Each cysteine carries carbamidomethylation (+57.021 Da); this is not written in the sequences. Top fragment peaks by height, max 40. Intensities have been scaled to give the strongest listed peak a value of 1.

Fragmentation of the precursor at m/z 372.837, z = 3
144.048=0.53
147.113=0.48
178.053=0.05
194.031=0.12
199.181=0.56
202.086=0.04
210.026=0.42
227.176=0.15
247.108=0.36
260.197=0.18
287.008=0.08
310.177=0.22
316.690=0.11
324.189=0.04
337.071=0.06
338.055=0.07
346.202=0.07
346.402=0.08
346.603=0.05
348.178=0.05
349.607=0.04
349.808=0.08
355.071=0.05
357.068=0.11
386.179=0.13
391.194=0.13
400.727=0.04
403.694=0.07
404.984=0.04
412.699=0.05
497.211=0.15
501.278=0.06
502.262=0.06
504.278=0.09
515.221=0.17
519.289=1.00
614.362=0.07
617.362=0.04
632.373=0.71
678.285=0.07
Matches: {"EYENRDYK": "highly likely"}
Molecular formula: C48H69N13O18
Monoisotopic mass: 1115.4884 Da
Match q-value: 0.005
Protein match: Synergin gamma (SYNRG, Q9UMZ2)
Position in protein: 979-986
Taxon: Homo sapiens
Neutral mass: 1115.489 Da
Residues whose order the peaks leave open: E1-Y2, N4-D6
Assigned peaks:
m/z 147.113: y1
m/z 310.177: y2
m/z 348.178: y5^2
m/z 412.699: y6^2
m/z 403.694: y6-H2O^2

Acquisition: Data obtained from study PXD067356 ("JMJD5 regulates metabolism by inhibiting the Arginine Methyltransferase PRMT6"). The study's record names Homo sapiens and Mus musculus. Proteins were subjected to digestion with trypsin. Acquired on Orbitrap Fusion Lumos with HCD.